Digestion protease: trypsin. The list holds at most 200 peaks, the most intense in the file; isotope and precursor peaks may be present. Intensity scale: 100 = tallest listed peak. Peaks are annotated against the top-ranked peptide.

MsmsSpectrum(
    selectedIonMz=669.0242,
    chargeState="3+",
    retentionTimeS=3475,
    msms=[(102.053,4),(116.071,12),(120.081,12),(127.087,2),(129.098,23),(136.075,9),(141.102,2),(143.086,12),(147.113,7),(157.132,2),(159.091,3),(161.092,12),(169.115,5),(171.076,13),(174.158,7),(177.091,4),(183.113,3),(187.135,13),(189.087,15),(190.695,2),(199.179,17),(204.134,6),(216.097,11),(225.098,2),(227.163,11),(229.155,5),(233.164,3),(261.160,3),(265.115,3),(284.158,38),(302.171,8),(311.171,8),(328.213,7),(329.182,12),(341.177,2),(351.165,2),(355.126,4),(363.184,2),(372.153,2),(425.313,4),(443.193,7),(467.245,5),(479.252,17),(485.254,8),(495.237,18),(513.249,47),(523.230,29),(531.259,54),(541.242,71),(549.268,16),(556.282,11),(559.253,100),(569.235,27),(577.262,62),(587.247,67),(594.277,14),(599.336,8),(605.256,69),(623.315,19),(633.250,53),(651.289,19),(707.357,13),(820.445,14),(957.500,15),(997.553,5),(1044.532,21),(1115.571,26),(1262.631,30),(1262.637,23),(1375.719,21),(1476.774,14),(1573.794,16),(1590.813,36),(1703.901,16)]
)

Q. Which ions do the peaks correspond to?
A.
| m/z | ion |
|---|---|
| 147.113 | y1 |
| 204.134 | y2 |
| 479.252 | y5 |
| 594.277 | y6 |
| 707.357 | y7 |
| 820.445 | y8 |
| 957.500 | y9 |
| 1044.532 | y10 |
| 1115.571 | y11 |
| 1262.637 | y12 |
| 1375.719 | y13 |
| 1476.774 | y14 |
| 1590.813 | y15 |
| 1703.901 | y16 |
| 189.087 | b2 |
| 302.171 | b3 |
| 623.315 | y12-17^2+ |
| 1573.794 | y15-17 |
| 171.076 | b2-18 |
| 284.158 | b3-18 |
| 161.092 | a2 |
| 311.171 | INT-18 internal |
| 329.182 | INT internal |
| 120.081 | immonium F |

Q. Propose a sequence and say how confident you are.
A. STLINTLFASHLIDSSTGK
Certainty: 99%